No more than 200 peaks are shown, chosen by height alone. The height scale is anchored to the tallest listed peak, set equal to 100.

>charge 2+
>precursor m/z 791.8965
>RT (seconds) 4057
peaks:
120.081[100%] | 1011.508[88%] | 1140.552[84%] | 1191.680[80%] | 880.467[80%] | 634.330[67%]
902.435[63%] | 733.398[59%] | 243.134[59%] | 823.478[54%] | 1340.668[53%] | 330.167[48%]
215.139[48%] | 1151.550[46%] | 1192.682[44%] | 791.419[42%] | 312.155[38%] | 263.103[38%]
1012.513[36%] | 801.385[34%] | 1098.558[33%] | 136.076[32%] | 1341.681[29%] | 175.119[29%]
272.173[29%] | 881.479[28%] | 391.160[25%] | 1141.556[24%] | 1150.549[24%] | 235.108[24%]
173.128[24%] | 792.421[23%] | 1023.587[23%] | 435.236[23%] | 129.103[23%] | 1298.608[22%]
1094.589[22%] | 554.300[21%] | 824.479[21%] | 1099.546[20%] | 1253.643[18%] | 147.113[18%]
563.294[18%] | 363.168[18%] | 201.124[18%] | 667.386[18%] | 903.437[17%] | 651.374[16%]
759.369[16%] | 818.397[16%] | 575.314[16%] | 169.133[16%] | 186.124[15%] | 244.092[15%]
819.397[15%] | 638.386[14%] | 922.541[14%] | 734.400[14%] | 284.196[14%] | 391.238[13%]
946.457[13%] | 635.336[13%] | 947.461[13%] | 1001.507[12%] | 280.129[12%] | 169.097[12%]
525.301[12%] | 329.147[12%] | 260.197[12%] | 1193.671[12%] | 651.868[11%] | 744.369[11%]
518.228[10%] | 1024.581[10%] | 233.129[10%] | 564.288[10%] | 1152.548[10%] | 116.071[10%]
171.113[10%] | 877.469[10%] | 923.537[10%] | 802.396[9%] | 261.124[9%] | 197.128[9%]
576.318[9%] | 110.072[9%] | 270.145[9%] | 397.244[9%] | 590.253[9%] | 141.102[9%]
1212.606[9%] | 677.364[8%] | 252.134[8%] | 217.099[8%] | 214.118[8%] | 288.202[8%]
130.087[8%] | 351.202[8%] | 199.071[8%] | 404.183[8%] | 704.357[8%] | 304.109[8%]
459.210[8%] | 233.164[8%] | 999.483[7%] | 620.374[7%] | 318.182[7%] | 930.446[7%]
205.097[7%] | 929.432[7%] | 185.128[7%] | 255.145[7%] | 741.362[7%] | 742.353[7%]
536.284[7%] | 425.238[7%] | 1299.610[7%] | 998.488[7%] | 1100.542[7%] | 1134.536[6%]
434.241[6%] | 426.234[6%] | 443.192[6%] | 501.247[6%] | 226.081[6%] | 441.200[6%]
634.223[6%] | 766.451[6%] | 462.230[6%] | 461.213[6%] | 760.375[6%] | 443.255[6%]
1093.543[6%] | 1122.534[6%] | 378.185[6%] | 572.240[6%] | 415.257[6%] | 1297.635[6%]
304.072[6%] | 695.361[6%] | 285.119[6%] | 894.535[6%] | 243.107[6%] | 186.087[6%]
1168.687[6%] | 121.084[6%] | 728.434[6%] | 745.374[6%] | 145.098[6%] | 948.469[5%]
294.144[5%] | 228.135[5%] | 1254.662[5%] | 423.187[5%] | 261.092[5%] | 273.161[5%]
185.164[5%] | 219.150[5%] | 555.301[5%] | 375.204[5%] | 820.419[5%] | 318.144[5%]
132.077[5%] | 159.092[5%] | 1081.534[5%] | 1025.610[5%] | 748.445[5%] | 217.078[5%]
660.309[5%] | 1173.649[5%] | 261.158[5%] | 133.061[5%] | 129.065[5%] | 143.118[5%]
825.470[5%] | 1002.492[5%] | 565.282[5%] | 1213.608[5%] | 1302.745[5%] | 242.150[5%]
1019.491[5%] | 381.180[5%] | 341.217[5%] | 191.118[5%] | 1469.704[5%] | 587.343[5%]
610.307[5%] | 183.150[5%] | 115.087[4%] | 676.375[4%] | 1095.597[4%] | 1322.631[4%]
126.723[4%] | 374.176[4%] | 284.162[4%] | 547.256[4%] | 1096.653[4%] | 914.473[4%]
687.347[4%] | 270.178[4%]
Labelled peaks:
  175.119 y1
  272.173 y2
  435.236 y3
  563.294 y4
  634.330 y5
  733.398 y6
  880.467 y7
  1011.508 y8
  1140.552 y9
  1253.643 y10
  1340.668 y11
  1469.704 y12
  243.134 b2
  330.167 b3
  255.145 y2-NH3
  1122.534 y9-H2O
  312.155 b3-H2O
  425.238 b4-H2O
  1002.492 b9-H2O
  215.139 a2
  143.118 internal VA-CO
  171.113 internal VA
  173.128 internal SL-CO
  201.124 internal SL
  233.129 internal YP-CO
  261.092 internal EM
  261.124 internal YP
  318.182 internal FVA
  363.168 internal AQY
  374.176 internal LEM
  378.185 internal MFV
  459.210 internal ESLE
  120.081 immonium F
  136.076 immonium Y
  121.084 immonium F+i
  635.336 y5+i
  734.400 y6+i
  1012.513 y8+i
  1141.556 y9+i
  1341.681 y11+i
Call: IESLEMFVAQYPR
Estimated confidence: fairly confident
Runners-up: none close
Mods: none
Mass error: -4.8 ppm
Matched intensity: 39%
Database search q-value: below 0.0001
Observed mass: 1581.778 Da
Residues whose order the peaks leave open: none
Looks chimeric with: FDQPATVGVIYMLK (2+), giving y1 147.113, y2 260.197, b2 263.103, b3 391.160, y3 391.238, y4 554.300, y5 667.386, b7 759.369, y6 766.451, y7 823.478, y8 922.541, y9 1023.587, y11 1191.680

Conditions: The sample derives from Maribacter sp. MAR_2009_72. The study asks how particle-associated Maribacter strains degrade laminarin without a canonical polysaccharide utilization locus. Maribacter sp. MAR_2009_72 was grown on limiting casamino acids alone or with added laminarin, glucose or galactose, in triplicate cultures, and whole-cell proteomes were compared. The sample: strain: MAR_2009_72 (DSM 29384); material: cells; medium: HaHa_100V with 0.3 g/L casamino acids; treatment: galactose; dose: 2 g/L; time: harvest at OD600 0.25. The sample was digested using trypsin. Fragment spectra were generated by HCD and measured on Q Exactive HF.